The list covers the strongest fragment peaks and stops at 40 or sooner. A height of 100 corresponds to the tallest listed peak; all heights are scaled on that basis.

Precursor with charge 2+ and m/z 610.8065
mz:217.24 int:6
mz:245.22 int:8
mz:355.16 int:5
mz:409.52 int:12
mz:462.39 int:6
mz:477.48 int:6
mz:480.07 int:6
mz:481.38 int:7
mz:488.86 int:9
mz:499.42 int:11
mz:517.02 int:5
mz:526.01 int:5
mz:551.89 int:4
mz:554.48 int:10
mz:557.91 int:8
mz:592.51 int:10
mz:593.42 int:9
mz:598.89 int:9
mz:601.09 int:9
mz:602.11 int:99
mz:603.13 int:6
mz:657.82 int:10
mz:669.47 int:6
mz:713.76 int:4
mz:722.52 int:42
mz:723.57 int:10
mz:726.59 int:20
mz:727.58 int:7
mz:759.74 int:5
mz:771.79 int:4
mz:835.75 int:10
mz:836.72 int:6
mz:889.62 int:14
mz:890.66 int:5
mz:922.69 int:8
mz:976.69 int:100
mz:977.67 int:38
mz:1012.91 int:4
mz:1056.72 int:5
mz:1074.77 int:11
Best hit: LMSYGYM[Oxidation]LVK
Conf.: 99%
Precursor error: +0.3 ppm; Precursor neutral mass: 1219.598 Da; Order not fixed by the main ion series: Y6-V9
Peak labels: 669.47 (y5), 726.59 (y6), 889.62 (y7), 976.69 (y8), 488.86 (y8++), 554.48 (y9++), 245.22 (b2), 1074.77 (b9), 477.48 (b4-H2O), 1056.72 (b9-H2O), 217.24 (a2), 602.11 (precursor-H2O++), 727.58 (y6 iso1), 890.66 (y7 iso1), 977.67 (y8 iso1)

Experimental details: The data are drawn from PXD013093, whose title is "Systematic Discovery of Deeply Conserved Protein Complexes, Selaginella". This sample is of Selaginella moellendorffii origin. Cleavage enzyme: trypsin. Instrument for these spectra: Orbitrap Fusion Lumos. Fragments were measured at unit resolution, so match them within 0.5 m/z.